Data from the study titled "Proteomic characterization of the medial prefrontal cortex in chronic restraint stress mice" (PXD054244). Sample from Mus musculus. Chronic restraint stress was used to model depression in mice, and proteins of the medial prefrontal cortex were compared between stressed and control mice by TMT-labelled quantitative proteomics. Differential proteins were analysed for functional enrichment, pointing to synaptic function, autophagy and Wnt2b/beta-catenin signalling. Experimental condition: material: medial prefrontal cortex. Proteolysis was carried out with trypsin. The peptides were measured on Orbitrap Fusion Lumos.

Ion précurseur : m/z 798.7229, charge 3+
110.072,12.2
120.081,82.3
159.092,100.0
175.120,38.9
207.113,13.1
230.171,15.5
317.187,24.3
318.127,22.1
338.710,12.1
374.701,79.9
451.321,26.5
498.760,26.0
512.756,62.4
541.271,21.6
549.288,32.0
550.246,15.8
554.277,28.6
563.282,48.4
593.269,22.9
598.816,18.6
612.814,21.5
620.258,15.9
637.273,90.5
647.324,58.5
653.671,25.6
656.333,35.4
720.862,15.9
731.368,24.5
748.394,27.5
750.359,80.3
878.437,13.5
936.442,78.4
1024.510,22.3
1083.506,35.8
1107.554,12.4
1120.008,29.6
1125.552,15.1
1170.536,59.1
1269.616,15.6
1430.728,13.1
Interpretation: [TMTpro]-RGDDFETVSFWLSNTC[Carbamidomethyl]R
ID confidence: 99%
Monoisotopic mass: 2393.1395 Da; Mass error: +3.1 ppm; Intensity explained: 80%; Source protein: Unconventional myosin-Va (Myo5a, Q99104); Location: 1545-1561; Observed mass: 2393.147 Da; Residues the ladder does not order: R1-D3, F5-E6, N14-C16
Explained peaks: 120.081 (imm(F)), 159.092 (imm(W)), 175.120 (y1), 317.187 (b3++), 318.127 (y2-NH3), 374.701 (b4++), 512.756 (b6++), 550.246 (y4), 554.277 (b7-H2O++), 563.282 (b7++), 612.814 (b8++), 637.273 (y5), 647.324 (b9-H2O++), 656.333 (b9++), 720.862 (b10-H2O++), 731.368 (b4-NH3), 748.394 (b4), 750.359 (y6), 878.437 (b5-NH3), 936.442 (y7), 1024.510 (b6), 1083.506 (y8), 1107.554 (b7-H2O), 1125.552 (b7), 1170.536 (y9), 1269.616 (y10)